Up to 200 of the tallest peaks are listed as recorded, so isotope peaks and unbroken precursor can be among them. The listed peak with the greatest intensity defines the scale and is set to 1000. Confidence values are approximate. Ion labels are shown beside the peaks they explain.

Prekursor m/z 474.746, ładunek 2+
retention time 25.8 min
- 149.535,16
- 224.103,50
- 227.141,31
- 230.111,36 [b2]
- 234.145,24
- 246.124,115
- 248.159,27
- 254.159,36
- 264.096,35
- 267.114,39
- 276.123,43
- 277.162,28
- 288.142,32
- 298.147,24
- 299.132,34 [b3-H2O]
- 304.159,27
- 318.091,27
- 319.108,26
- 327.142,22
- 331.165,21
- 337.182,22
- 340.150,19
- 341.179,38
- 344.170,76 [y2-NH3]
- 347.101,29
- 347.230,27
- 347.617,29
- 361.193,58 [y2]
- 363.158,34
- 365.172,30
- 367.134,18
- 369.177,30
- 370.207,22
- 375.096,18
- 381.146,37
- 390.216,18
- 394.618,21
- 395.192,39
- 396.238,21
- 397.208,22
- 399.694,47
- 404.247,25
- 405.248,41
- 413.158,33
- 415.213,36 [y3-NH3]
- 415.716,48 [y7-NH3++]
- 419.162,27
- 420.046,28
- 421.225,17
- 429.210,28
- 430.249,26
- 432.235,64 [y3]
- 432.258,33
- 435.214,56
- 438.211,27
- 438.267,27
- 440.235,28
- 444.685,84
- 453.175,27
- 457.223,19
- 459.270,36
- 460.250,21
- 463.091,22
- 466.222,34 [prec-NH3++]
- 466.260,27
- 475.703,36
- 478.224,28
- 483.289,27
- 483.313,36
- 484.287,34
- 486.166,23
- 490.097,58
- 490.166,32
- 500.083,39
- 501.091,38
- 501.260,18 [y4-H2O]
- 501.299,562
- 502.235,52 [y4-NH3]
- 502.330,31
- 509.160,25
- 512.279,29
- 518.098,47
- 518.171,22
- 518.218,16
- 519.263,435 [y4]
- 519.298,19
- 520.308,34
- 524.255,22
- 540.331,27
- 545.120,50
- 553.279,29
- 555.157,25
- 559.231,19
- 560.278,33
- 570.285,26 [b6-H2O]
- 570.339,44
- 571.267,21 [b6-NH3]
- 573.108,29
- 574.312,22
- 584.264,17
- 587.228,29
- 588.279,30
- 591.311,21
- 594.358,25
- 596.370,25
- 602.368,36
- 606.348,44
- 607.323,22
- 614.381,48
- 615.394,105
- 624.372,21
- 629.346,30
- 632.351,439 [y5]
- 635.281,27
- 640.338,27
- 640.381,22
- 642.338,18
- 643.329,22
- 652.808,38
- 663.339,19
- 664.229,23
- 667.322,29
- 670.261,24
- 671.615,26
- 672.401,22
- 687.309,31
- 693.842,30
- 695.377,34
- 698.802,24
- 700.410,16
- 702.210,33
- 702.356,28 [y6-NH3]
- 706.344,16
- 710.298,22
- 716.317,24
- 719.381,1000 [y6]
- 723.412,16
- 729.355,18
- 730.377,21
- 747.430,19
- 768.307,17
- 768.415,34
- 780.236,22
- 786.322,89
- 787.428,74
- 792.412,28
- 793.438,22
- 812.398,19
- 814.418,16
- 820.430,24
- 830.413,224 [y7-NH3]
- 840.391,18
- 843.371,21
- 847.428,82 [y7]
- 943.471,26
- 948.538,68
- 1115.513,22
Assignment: TQSLSAWR
ID confidence: very high, 99%
Not ruled out: nothing close
Modifications: none | Calculated monoisotopic mass: 947.4825 Da | Bond coverage: 6 of 7 | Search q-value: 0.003 | Residues whose order the peaks leave open: W7-R8

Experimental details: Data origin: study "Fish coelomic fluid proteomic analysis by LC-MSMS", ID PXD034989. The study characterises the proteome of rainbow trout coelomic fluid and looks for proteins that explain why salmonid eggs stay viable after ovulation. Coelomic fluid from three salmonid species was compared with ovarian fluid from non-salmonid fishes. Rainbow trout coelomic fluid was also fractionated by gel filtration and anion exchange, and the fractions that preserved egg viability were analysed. Digestion protease: trypsin. Instrument = timsTOF Pro.